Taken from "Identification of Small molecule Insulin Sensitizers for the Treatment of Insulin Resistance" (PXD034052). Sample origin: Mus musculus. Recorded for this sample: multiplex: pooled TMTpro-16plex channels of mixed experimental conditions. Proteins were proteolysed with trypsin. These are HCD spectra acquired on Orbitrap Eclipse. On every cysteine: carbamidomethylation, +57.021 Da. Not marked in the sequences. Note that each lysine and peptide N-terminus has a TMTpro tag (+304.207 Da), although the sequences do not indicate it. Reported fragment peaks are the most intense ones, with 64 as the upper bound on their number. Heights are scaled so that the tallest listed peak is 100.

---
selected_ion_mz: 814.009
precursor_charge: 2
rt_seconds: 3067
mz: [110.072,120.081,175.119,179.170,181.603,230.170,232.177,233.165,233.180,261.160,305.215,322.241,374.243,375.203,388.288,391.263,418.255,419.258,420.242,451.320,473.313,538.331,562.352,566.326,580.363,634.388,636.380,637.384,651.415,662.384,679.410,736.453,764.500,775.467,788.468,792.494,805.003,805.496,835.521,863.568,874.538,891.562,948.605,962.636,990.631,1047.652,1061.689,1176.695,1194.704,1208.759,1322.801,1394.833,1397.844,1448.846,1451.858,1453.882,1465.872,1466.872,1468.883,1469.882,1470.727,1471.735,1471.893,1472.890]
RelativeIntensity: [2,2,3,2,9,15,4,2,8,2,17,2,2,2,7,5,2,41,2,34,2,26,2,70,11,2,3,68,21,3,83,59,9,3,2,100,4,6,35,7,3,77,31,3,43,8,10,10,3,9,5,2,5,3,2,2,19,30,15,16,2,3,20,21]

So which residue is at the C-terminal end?
That is lysine (K).

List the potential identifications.
NFILVVGEK (prob. 0.99)

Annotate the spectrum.
451.320 -> y1 | 580.363 -> y2 | 637.384 -> y3 | 736.453 -> y4 | 835.521 -> y5 | 948.605 -> y6 | 1061.689 -> y7 | 1208.759 -> y8 | 419.258 -> b1 | 566.326 -> b2 | 679.410 -> b3 | 792.494 -> b4 | 891.562 -> b5 | 990.631 -> b6 | 1047.652 -> b7 | 1176.695 -> b8 | 562.352 -> y2-H2O | 662.384 -> b3-NH3 | 775.467 -> b4-NH3 | 874.538 -> b5-NH3 | 391.263 -> a1 | 538.331 -> a2 | 651.415 -> a3 | 764.500 -> a4 | 863.568 -> a5 | 962.636 -> a6 | 805.003 -> parent-H2O++ | 805.496 -> parent-NH3++ | 233.165 -> int(FI-CO) | 261.160 -> int(FI) | 374.243 -> int(FIL) | 473.313 -> int(FILV) | 120.081 -> immonium F | 305.215 -> cleaved tag

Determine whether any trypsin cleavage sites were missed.
No, none.

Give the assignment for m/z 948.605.
m/z 948.605 is due to y6, that is, the last 6 residues (LVVGEK), charge 1+.